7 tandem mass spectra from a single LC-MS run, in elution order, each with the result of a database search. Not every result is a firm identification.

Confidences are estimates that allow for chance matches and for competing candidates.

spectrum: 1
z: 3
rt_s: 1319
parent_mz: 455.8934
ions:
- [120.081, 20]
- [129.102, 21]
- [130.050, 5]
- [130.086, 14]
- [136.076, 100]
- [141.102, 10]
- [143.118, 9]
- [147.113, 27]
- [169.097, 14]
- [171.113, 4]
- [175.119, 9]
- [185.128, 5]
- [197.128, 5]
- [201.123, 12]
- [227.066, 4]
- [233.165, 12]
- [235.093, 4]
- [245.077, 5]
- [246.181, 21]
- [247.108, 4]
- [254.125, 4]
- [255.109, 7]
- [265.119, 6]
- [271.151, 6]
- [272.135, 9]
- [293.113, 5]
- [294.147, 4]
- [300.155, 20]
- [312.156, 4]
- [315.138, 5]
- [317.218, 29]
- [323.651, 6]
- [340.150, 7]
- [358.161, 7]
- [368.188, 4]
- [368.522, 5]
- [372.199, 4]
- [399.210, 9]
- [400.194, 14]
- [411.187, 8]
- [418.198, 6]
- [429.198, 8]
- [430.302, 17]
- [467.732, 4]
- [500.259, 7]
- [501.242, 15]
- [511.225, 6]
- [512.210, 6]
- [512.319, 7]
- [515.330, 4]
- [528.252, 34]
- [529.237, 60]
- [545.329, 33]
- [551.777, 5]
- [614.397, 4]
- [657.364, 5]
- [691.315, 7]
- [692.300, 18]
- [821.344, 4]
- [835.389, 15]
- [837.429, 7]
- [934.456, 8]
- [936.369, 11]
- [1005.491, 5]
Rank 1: N[+0.9840]RQEYEDIAVK (80%); alternatively NRQ[+0.9840]EYEDIAVK (15%)
Same sequence; the site is what is uncertain.
Protein match: UDP-N-acetylglucosamine--peptide N-acetylglucosaminyltransferase 110 kDa subunit (OGT, O15294)
Observed mass: 1364.658 Da
Interpreted peaks, assuming the first:
129.102	y1-18
130.086	y1-17
136.076	imm. Y
143.118	int(AV-28)
147.113	y1
171.113	int(AV)
185.128	int(IA)
227.066	int(ED-18)
245.077	int(ED)
246.181	y2
254.125	b2-18
255.109	b2-17
265.119	b4^2
272.135	b2
293.113	int(EY)
300.155	int(DIA)
317.218	y3
340.150	int(EDI-18)
358.161	int(EDI)
372.199	a3
400.194	b3
429.198	int(EDIA)
430.302	y4
501.242	a4
511.225	b4-18
512.210	b4-17
529.237	b4
545.329	y5
692.300	b5
821.344	b6
837.429	y7
936.369	b7

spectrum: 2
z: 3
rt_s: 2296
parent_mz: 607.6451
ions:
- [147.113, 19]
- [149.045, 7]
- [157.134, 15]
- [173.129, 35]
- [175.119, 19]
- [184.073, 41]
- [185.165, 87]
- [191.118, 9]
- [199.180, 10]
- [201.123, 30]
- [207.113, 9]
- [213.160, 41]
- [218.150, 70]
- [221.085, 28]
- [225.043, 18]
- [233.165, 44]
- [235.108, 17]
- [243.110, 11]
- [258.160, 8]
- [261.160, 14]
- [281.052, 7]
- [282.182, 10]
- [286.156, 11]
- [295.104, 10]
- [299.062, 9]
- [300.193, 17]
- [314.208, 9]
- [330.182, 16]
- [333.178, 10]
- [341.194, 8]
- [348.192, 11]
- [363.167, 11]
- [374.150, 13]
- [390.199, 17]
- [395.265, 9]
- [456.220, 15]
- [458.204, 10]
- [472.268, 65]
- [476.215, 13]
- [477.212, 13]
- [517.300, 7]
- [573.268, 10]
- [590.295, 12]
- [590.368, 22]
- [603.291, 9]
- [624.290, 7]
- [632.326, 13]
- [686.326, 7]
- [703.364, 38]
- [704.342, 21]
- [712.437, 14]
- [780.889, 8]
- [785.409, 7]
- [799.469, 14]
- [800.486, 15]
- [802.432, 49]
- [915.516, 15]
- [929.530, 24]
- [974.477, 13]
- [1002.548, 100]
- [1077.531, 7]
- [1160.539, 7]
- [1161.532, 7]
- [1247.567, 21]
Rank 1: IFSLLSGEGNVTFN[+0.9840]GHK (99%)
Formula: C82H125N21O26
Protein match: WD repeat-containing protein 3 (WDR3, Q9UNX4)
Observed mass: 1819.913 Da
Interpreted peaks:
147.113	y1
233.165	a2
261.160	b2
330.182	b3-18
341.194	y3
348.192	b3
456.220	y4
603.291	y5
624.290	y12^2
686.326	y6-18
704.342	y6
780.889	y15^2
974.477	y9
1160.539	y11
1247.567	y12

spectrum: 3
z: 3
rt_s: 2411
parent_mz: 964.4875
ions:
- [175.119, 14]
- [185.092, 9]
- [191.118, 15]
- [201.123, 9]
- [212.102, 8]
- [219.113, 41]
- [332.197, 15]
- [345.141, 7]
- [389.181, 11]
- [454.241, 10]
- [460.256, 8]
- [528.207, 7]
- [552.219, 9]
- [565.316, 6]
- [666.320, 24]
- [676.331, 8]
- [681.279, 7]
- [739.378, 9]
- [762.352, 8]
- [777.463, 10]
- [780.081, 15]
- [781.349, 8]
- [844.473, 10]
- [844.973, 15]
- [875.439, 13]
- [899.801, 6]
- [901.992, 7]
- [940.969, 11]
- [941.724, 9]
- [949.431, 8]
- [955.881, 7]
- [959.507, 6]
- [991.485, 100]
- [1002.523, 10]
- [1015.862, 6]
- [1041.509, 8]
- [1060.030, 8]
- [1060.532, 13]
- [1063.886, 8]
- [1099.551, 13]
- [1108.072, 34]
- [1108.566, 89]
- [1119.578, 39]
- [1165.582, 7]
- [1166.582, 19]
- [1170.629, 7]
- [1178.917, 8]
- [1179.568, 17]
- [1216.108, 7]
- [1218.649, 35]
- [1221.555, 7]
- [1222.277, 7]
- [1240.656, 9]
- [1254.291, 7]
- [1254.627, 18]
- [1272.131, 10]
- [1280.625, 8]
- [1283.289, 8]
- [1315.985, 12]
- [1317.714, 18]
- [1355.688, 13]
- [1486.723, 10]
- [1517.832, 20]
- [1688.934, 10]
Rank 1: FAIQTDPN[+0.9840]SNDGLVTVVKPIDFETNR (50%); alternatively FAIQTDPNSNDGLVTVVKPIDFETNR isolated at M+1 (25%); alternatively FAIQTDPNSN[+0.9840]DGLVTVVKPIDFETNR (15%)
Protein match: Cadherin-2 (CDH2, P19022)
Observed mass: 2890.441 Da
Interpreted peaks, assuming the first:
175.119	y1
191.118	a2
201.123	int(VT)
219.113	b2
332.197	b3
345.141	int(QTD)
460.256	b4
666.320	y5
676.331	b6
781.349	y6
844.473	y15^2
844.973	y15^2 13C
901.992	y16^2
991.485	y8
1002.523	y18^2
1060.030	y19^2
1060.532	y19^2 13C
1099.551	y20-18^2
1108.566	y20^2
1119.578	y9
1218.649	y10
1280.625	y23^2
1317.714	y11
1517.832	y13

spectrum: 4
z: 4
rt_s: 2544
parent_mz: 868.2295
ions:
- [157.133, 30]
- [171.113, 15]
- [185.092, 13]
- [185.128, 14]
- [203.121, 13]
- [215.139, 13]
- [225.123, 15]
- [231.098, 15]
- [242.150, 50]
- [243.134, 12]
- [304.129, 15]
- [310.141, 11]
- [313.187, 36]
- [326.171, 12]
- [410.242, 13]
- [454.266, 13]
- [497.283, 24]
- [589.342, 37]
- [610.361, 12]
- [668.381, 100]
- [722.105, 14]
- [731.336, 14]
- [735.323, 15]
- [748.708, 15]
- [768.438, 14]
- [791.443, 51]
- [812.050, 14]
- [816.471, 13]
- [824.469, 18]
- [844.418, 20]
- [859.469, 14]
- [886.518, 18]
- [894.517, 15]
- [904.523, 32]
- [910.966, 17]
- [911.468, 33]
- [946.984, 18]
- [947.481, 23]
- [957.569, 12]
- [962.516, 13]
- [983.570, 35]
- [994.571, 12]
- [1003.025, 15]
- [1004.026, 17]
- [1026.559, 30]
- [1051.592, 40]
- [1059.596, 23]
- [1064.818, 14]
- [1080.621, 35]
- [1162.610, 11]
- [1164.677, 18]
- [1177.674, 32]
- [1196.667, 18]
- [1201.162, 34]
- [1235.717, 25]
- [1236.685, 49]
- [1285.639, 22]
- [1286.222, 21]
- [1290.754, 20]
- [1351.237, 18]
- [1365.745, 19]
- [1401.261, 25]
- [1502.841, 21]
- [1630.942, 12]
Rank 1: LQAAATLTEVAN[+0.9840]GIESLGVKPDLPPPPSKAPMKK (30%)
Observed mass: 3468.889 Da
Interpreted peaks:
225.123	b2-17
242.150	b2
313.187	b3
326.171	int(PDL)
410.242	int(PPSK)
454.266	int(KPDL)
589.342	y11^2
886.518	y8
983.570	y9
1080.621	y10
1177.674	y11
1201.162	y23^2
1236.685	y24^2
1286.222	y25^2
1290.754	y12
1401.261	y27^2
1502.841	y14
1630.942	y15

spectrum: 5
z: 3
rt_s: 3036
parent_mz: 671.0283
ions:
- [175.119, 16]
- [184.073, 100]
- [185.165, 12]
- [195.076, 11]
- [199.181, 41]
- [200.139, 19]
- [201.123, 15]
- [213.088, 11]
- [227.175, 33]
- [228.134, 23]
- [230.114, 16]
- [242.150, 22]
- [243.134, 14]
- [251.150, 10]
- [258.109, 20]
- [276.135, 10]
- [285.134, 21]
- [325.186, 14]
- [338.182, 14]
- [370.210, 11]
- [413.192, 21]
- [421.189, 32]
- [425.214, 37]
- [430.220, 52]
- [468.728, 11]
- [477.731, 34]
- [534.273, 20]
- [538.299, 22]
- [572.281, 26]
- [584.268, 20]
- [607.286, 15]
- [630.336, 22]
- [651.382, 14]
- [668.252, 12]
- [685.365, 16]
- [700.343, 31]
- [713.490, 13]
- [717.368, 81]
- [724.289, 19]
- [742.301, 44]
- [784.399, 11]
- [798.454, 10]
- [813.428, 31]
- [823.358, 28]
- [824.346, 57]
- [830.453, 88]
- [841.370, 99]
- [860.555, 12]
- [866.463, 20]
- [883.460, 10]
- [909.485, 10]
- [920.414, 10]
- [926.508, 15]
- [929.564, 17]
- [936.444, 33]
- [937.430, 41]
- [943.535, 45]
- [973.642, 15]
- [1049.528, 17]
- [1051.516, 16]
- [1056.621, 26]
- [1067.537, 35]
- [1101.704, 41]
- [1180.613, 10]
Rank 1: QEPDNTGVLLLLSSIHFQ (85%)
Formula: C90H143N23O29
Protein match: UDP-N-acetylglucosamine--peptide N-acetylglucosaminyltransferase 110 kDa subunit (OGT, O15294)
Observed mass: 2010.063 Da
Interpreted peaks:
230.114	a2
258.109	b2
276.135	y2-18
338.182	int(SIH)
413.192	y3-18
425.214	int(SSIH)
584.268	int(PDNTGV)
668.252	b6-17
700.343	y6-18
724.289	b7-18
742.301	b7
813.428	y7-18
823.358	b8-18
824.346	b8-17
841.370	b8
926.508	y8-18
936.444	b9-18
937.430	b9-17
1049.528	b10-18
1067.537	b10
1180.613	b11

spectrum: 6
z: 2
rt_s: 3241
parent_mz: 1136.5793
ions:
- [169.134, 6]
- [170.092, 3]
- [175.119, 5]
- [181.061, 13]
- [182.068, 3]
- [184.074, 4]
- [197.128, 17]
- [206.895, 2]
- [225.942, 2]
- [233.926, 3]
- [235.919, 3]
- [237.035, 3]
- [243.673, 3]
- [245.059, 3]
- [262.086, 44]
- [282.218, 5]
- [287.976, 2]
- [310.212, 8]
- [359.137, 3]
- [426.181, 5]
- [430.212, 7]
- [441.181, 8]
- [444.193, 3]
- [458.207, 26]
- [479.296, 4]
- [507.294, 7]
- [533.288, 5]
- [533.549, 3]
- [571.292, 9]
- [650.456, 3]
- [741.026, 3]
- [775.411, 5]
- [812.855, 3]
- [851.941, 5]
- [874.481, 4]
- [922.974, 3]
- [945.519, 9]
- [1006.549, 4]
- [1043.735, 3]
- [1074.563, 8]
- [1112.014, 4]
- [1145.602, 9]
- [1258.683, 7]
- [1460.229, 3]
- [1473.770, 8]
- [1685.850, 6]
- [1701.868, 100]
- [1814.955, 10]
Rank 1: NM[+15.9949]PVIPMNTIAEAVIEMINR (99%)
Formula: C97H166N26O30S3
Protein match: UDP-N-acetylglucosamine--peptide N-acetylglucosaminyltransferase 110 kDa subunit (OGT, O15294)
Observed mass: 2271.144 Da
Interpreted peaks:
169.134	int(PV-28)
175.119	y1
197.128	int(PV)
245.059	b2-17
262.086	b2
310.212	int(PVI)
359.137	b3
430.212	a4
441.181	b4-17
444.193	int(PMNT)
458.207	b4
507.294	b5-64
533.288	y4
571.292	b5
775.411	y6
874.481	y7
945.519	y8
1074.563	y9
1145.602	y10
1258.683	y11
1473.770	y13
1701.868	y15
1814.955	y16

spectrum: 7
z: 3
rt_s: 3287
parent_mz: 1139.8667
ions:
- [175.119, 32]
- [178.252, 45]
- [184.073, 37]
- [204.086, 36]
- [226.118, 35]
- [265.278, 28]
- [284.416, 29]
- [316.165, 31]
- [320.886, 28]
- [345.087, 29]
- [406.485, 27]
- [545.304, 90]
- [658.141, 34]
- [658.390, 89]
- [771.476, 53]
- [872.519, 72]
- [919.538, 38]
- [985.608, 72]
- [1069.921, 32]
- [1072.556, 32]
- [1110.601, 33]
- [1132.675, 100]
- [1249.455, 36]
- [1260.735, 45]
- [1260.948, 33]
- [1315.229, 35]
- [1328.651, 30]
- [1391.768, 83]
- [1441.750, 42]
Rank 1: AGQGSEEEM[+15.9949]YNNQEAGPAFMQFLTLLGDVVR (85%)
Formula: C147H225N39O51S2
Protein match: Signal-induced proliferation-associated protein 1 (SIPA1, Q96FS4)
Observed mass: 3416.578 Da
Interpreted peaks:
175.119	y1
226.118	int(AGP)
316.165	int(PAF)
545.304	y5
658.390	y6
771.476	y7
872.519	y8
985.608	y9
1132.675	y10
1260.735	y11
1391.768	y12

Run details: The analysed material came from Homo sapiens. The study examines how ferroptosis-induced reactive oxygen species oxidise and activate O-GlcNAc transferase (OGT), which O-GlcNAcylates FOXK2 to drive SLC7A11 transcription and ferroptosis resistance in hepatocellular carcinoma. Immunoprecipitated FOXK2 and gel-purified OGT were digested and analysed by LC-MS/MS to map O-GlcNAcylation and oxidation sites. FOXK2 immunoprecipitates digested by S-Trap with trypsin/LysC; OGT gel bands in-gel trypsin digested, C8 ZipTip cleanup. nanoAcquity UPLC C18 nanoLC on Orbitrap Fusion Lumos; HCD-product-dependent EThcD for FOXK2, HCD for OGT. Digestion of the proteins employed trypsin. These are HCD spectra acquired on Orbitrap Fusion Lumos.